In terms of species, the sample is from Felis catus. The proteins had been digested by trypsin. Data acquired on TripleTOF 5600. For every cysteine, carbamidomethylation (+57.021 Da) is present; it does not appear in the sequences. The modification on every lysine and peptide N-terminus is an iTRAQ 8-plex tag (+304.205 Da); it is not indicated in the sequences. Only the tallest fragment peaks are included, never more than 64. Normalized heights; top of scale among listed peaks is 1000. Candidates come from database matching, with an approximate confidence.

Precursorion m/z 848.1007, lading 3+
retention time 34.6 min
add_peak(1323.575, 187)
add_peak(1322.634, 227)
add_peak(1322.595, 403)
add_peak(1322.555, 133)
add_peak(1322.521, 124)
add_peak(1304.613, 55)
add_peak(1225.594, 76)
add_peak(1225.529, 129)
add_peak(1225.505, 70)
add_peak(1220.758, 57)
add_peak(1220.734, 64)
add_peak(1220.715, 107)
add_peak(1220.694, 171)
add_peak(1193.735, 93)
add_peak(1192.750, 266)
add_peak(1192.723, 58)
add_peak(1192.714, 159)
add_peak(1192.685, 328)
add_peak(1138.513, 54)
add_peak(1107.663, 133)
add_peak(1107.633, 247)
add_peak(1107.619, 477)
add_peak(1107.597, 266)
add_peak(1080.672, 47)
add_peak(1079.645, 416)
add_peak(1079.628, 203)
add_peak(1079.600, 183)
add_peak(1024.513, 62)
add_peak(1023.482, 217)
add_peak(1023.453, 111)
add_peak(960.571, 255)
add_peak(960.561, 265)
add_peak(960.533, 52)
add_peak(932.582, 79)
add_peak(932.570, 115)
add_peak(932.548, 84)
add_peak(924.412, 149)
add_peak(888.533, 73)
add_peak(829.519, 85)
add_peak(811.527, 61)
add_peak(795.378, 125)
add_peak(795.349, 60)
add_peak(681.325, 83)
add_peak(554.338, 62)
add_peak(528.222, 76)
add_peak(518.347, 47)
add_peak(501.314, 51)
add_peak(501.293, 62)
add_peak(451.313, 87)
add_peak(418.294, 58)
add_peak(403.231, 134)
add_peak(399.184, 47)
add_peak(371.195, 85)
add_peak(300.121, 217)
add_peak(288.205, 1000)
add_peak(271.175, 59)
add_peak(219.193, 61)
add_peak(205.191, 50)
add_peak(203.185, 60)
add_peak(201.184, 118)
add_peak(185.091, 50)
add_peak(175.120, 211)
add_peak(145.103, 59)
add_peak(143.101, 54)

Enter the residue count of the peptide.
A total of 19 residues.

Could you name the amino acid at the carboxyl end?
Residue: arginine (R).

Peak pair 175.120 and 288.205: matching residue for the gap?
With a residue mass of 113.084, leucine or isoleucine (L/I) matches the gap of 113.085.

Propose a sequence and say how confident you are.
GRPITMFIPSDVENYDDIR
Assignment confidence: 0.99

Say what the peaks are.
175.12 is y1, 271.18 is y2-NH3, 288.21 is y2, 300.12 is int(PSD), 403.23 is y3, 501.31 is b2-NH3, 681.33 is y5, 829.52 is b5, 924.41 is y7, 932.57 is a6, 960.56 is b6, 1023.48 is y8, 1079.65 is a7, 1107.63 is b7, 1138.51 is y9, 1192.72 is a8, 1220.72 is b8, 1225.53 is y10, 1322.60 is y11

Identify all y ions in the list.
y1, y2, y3, y5, y7, y8, y9, y10 and y11.

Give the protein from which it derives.
EMAP like 4 (EML4, A0ABI7Z535), residues 258 to 276.

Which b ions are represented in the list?
b5, b6, b7 and b8.